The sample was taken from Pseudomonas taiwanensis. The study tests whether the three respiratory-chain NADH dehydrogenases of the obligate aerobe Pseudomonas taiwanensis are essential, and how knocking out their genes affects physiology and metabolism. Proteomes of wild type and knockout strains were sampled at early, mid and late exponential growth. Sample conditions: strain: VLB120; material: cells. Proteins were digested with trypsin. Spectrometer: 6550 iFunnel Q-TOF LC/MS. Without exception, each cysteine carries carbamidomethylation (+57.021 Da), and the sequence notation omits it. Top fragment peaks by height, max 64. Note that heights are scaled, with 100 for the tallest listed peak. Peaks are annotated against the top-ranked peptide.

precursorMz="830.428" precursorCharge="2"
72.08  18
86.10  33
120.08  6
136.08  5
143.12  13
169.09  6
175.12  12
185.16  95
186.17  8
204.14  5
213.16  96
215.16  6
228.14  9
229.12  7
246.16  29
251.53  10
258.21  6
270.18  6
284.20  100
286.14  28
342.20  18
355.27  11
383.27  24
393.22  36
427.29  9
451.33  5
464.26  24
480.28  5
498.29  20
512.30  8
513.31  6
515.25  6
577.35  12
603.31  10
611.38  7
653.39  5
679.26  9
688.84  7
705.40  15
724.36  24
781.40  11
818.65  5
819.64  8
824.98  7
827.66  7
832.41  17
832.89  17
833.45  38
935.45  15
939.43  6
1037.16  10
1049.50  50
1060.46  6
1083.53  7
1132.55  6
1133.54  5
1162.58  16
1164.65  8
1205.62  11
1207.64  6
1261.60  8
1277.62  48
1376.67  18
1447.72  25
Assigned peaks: 284.20 [b3], 213.16 [b2], 1049.50 [y9], 1277.62 [y11], 393.22 [y3], 86.10 [immonium L/I], 246.16 [y2], 286.14 [AVD internal], 1447.72 [y13], 464.26 [y4], 724.36 [y13++], 383.27 [b4], 498.29 [b5], 72.08 [immonium V], 1376.67 [y12], 1162.58 [y10], 935.45 [y8], 705.40 [y6], 175.12 [y1], 577.35 [y5], 355.27 [a4], 228.14 [IN internal], 611.38 [b6], 688.84 [y12++], 1083.53 [b10], 229.12 [DI internal], 120.08 [immonium F], 480.28 [b5-H2O]
Match: VIAVDINDDQLAFAR
Assignment confidence: 90%
PTMs: none
Formula: C73H118N20O24
Monoisotopic mass: 1658.8628 Da
Bond coverage: 12 of 14
Protein's organism: Pseudomonas taiwanensis
Observed mass: 1658.841 Da